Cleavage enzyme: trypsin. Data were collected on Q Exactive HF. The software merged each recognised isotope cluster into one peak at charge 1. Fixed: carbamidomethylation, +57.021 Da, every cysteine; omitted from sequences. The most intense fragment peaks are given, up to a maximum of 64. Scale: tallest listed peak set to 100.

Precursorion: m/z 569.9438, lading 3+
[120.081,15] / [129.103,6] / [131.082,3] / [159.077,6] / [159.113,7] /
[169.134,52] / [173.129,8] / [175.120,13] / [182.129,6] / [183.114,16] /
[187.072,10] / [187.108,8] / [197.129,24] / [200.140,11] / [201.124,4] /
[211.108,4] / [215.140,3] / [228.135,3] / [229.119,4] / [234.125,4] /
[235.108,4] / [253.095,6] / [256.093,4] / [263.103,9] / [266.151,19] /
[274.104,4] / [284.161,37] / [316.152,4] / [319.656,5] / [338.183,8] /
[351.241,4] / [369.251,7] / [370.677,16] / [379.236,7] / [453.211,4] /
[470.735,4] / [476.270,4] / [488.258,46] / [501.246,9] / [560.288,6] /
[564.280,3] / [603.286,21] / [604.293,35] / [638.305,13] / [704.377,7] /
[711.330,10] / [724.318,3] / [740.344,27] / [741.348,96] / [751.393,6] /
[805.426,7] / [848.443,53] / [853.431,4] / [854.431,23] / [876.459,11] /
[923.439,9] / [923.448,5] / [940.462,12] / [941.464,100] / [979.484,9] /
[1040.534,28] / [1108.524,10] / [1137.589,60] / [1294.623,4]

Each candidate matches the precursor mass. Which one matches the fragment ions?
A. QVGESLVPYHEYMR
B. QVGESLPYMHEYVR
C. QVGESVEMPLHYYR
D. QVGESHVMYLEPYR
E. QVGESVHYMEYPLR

C, i.e. QVGESVEMPLHYYR.

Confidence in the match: 99%
Peak labels:
175.120  y1
200.140  a2
211.108  b2-NH3
228.135  b2
319.656  y4^2+
338.183  y2
501.246  y3
604.293  b11^2+
638.305  y4
711.330  b7-H2O
751.393  y5
848.443  y6
979.484  y7
1108.524  y8
1294.623  y10